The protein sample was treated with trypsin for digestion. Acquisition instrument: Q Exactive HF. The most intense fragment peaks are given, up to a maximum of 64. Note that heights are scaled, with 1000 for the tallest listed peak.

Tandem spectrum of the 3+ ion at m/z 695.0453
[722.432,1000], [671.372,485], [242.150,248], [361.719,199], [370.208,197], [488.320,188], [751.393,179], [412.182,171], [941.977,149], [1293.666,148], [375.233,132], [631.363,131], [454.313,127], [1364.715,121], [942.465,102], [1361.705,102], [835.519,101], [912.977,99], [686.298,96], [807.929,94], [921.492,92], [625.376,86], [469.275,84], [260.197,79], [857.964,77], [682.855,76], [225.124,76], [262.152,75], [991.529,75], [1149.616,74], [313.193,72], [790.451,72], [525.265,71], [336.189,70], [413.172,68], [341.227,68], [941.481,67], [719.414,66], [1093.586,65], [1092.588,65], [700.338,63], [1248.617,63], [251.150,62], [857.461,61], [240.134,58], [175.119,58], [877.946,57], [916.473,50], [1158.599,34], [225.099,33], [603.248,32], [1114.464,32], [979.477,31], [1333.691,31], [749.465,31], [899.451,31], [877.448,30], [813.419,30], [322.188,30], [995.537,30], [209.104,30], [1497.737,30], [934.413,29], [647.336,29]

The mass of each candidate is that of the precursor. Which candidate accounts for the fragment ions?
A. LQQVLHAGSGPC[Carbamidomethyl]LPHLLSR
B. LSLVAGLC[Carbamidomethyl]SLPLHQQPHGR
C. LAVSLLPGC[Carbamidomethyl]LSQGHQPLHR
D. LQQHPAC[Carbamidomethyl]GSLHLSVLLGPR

A = LQQVLHAGSGPC[Carbamidomethyl]LPHLLSR.

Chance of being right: 99%
Peaks accounted for:
| m/z | ion |
|---|---|
| 175.119 | y1+ |
| 209.104 | internal HA |
| 225.124 | b2-NH3+ |
| 242.150 | b2+ |
| 251.150 | internal LH |
| 262.152 | y2+ |
| 313.193 | y5++ |
| 322.188 | internal LHA |
| 361.719 | y6++ |
| 370.208 | b3+ |
| 375.233 | y3+ |
| 469.275 | b4+ |
| 488.320 | y4+ |
| 625.376 | y5+ |
| 647.336 | y12++ |
| 682.855 | y13++ |
| 719.414 | b6+ |
| 722.432 | y6+ |
| 751.393 | y14++ |
| 790.451 | b7+ |
| 807.929 | y15++ |
| 835.519 | y7+ |
| 857.461 | y16++ |
| 857.964 | y16++ 13C |
| 912.977 | y17-NH3++ |
| 921.492 | y17++ |
| 991.529 | b10+ |
| 995.537 | y8+ |
| 1092.588 | y9+ |
| 1093.586 | y9+ 13C |
| 1149.616 | y10+ |
| 1248.617 | b12+ |
| 1293.666 | y12+ |
| 1361.705 | b13+ |
| 1364.715 | y13+ |